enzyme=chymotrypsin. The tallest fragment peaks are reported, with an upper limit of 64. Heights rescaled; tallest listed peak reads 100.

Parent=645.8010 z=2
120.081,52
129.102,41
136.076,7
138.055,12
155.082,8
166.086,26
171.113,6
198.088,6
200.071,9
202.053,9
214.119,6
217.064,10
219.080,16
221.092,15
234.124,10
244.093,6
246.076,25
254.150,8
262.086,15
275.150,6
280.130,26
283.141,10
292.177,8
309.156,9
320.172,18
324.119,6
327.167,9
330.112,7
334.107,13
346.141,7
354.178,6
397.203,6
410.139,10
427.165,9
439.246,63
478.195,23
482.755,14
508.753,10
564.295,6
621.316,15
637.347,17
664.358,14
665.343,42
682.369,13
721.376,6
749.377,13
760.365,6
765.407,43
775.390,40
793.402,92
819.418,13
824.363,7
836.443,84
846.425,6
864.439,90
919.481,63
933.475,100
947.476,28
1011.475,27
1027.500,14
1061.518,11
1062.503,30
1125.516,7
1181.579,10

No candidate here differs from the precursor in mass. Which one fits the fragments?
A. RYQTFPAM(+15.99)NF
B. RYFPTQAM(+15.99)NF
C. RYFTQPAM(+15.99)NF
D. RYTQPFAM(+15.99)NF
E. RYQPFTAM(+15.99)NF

B fits best. b and y ion matches: 9 for A, 12 for B, 10 for C, 9 for D and 9 for E.

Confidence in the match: 0.99
Ions assigned: 120.081 [immonium F] | 136.076 [immonium Y] | 166.086 [y1] | 219.080 [internal AM(+15.99)] | 262.086 [internal M(+15.99)N] | 280.130 [y2] | 292.177 [a2] | 309.156 [internal PTQ-H2O] | 320.172 [b2] | 327.167 [internal PTQ] | 397.203 [b6 2+] | 410.139 [y3-NH3] | 427.165 [y3] | 439.246 [a3] | 564.295 [b4] | 637.347 [a5] | 665.343 [b5] | 760.365 [y7-CH4SO] | 765.407 [a6] | 775.390 [b6-H2O] | 793.402 [b6] | 824.363 [y7] | 836.443 [a7] | 846.425 [b7-H2O] | 864.439 [b7] | 947.476 [b8-CH4SO] | 1011.475 [b8] | 1061.518 [b9-CH4SO] | 1125.516 [b9]